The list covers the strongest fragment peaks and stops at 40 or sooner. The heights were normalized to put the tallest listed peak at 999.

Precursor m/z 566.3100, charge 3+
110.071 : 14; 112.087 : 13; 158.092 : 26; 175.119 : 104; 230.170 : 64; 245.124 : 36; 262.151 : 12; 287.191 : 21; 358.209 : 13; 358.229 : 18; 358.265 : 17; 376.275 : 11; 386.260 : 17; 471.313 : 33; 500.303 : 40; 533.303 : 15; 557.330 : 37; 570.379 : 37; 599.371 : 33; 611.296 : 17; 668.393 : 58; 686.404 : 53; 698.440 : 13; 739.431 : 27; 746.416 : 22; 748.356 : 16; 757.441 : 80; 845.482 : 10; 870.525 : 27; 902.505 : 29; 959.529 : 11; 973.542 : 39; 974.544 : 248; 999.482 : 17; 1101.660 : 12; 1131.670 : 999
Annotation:
imm. H 110.071
imm. R-NH3 112.087
y1-NH3+ 158.092
y1+ 175.119
tag ion 230.170
b1+ 358.229
b2+ 471.313
b3+ 570.379
y5+ 611.296
b4+ 698.440
y6+ 748.356
y9+ 999.482
Plausible peptides:
1) (tmt)-QLVQPGPHAMYAR, 90%
Modifications: a TMT 6/10/11-plex tag on the N-terminus
Chemical formula: C73[13C]4H122N21[15N]O19S
Calculated mass: 1695.9082 Da
Precursor error: -0.0 ppm
Matched intensity: 17%
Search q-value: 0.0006
Organism: Homo sapiens
Observed mass: 1695.908 Da

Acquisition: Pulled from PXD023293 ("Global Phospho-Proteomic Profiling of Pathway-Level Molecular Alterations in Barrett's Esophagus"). organism=Homo sapiens. Conditions of this sample: material: esophageal biopsy; multiplexed: Barrett's esophagus, paired adjacent normal and non-Barrett's control biopsies. Protease for the digest: trypsin. Instrument for these spectra: Q Exactive HF-X. These are deconvoluted peaks, so an ion of higher charge, the precursor included, can appear at its 1+ m/z.